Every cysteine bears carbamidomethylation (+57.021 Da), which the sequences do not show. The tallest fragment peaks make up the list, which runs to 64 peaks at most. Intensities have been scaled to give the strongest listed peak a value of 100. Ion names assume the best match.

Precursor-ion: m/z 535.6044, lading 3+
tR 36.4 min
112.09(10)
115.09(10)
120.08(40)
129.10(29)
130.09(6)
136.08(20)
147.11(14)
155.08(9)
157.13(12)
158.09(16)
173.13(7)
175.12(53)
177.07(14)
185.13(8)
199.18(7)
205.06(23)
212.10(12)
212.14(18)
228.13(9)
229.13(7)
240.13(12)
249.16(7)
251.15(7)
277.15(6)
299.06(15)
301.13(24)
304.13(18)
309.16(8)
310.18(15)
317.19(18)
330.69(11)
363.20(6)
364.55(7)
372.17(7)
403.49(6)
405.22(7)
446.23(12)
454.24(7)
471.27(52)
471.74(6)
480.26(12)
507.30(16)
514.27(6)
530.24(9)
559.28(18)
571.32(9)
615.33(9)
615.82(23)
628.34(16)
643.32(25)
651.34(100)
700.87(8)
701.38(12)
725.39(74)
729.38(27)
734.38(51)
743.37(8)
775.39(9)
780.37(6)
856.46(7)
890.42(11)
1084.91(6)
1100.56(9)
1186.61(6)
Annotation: y1 +R (175.12) | y3 +AA (317.19) | y4 +E (446.23) | y7 +ESI (775.39) | y8 +D (890.42) | y11 2+ +LAR (615.82) | y12 2+ +A (651.34) | y13 2+ +V (700.87) | y14 2+ +G (729.38) | b2 +M(+15.99)G (205.06) | b3 +V (304.13) | b6 +ALA (559.28) | y1-NH3 (158.09) | y2-NH3 (229.13) | y6-H2O (628.34) | b3-CH4SO (240.13) | a2 (177.07) | parent-CH4SO 3+ (514.27) | internal-GVA (228.13) | immonium R-NH3 (112.09)
Rank 1: M(+15.99)GVALARDESIEAAR, 0.99
Calculated monoisotopic mass: 1603.7988 Da; Explained intensity: 39%; Bonds covered: 10 of 14; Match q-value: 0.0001; Neutral mass: 1603.791 Da; Stretches of unproven order: L5-A6, E9-I11

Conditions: Digestion of the proteins employed trypsin. Acquisition: HCD on Q Exactive.